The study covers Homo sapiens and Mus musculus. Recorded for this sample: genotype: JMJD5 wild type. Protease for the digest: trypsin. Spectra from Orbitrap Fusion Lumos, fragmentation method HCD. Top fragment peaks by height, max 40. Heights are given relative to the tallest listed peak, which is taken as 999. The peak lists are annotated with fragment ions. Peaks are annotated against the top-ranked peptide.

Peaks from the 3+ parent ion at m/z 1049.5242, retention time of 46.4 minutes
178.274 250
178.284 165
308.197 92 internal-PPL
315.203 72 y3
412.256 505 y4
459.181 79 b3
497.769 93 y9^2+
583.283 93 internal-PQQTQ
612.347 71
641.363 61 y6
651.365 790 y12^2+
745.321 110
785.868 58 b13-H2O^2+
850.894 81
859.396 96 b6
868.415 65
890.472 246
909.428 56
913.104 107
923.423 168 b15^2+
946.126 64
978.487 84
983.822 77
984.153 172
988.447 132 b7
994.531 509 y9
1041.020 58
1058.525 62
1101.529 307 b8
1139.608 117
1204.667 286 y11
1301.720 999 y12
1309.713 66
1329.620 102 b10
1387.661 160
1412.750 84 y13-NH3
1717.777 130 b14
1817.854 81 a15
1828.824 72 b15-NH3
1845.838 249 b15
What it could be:
  (carb)-FMHPRFELPMGTTEQPPLPQQTQPPAK: 35%
Neutral mass: 3145.551 Da